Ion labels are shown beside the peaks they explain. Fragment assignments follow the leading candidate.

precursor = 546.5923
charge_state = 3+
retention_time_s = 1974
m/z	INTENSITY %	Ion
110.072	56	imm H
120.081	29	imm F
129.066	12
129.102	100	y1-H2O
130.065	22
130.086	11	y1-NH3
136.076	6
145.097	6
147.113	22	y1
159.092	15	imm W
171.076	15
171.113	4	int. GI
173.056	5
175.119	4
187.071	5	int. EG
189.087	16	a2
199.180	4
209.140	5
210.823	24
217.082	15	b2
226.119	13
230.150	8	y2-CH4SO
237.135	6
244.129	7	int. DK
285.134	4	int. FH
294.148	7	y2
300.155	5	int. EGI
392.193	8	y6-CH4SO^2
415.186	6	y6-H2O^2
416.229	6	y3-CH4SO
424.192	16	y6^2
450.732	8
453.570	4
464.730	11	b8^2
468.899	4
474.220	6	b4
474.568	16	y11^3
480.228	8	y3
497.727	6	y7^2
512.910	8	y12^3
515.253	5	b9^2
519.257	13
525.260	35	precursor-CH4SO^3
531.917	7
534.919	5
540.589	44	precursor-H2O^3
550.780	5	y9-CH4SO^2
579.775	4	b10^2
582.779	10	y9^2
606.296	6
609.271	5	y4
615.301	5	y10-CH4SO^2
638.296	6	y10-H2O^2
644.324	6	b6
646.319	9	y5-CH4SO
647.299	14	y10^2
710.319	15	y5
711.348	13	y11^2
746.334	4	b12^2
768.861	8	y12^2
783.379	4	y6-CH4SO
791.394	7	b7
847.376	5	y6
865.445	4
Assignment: TDKEGIFHTEWM(+15.99)K
How sure: almost certain
Modifications: oxidation on M12; Formula: C73H108N18O23S; Error: -0.3 ppm; Source protein: 6-phosphogluconate dehydrogenase, NADP(+)-dependent, decarboxylating (gndA, P80859); Residues: 457-469; Order not shown by the fragments: G5-I6

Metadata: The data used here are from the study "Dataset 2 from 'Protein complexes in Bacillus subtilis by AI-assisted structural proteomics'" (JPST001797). The sample comes from Bacillus subtilis subsp. subtilis str. 168. Sample conditions: strain: 168; material: cell debris (insoluble fraction); treatment: in-cell crosslinking with DSSO; fraction: SCX 14. Digestion protease: trypsin. Analysis was carried out on Q Exactive HF.